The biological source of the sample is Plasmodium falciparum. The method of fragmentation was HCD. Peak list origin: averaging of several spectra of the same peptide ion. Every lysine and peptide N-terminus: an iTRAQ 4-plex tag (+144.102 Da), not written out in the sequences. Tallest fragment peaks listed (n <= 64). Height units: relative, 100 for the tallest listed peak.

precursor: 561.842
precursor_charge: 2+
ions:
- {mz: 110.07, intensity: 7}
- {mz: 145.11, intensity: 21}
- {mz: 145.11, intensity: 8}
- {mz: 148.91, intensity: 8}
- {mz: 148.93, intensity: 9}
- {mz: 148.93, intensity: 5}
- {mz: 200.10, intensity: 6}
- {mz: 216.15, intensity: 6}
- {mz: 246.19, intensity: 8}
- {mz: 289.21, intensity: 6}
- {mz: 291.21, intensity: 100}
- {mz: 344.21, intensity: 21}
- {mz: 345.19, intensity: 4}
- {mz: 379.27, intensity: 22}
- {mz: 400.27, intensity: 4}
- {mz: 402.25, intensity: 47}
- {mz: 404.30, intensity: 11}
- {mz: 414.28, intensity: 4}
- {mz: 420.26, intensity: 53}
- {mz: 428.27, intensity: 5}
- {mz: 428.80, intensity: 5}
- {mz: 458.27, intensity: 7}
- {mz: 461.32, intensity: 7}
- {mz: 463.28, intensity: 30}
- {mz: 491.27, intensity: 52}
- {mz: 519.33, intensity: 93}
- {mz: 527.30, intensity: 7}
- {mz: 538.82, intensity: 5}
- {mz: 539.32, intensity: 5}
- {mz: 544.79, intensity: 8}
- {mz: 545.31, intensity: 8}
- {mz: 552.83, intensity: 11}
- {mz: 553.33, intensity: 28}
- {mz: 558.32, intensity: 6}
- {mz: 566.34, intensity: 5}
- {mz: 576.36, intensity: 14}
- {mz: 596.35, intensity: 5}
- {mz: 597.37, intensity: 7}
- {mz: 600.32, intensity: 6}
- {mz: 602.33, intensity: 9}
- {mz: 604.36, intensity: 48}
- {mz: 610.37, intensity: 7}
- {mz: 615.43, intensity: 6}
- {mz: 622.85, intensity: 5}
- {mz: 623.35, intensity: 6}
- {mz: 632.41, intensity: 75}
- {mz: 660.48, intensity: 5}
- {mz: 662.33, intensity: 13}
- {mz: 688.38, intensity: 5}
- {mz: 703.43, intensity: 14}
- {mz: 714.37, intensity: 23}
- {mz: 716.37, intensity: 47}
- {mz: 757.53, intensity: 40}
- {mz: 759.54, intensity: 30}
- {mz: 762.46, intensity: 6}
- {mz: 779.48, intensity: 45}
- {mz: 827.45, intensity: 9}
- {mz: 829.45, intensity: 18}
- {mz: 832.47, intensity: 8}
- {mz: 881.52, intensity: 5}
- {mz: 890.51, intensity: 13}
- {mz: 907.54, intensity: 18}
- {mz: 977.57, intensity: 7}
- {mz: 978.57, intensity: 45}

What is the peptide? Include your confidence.
AQFLVEK
Match confidence: 0.99

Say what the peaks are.
tag ion 145.11
b1 216.15
y1 291.21
b2 344.21
y2-H2O 402.25
y2 420.26
a3 463.28
b3 491.27
y3 519.33
p-H2O^2+ 552.83
p-NH3^2+ 553.33
a4 576.36
b4 604.36
y4 632.41
b5 703.43
y5 779.48
b6 832.47
y6-NH3 890.51
y6 907.54

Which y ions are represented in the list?
y1, y2, y3, y4, y5 and y6.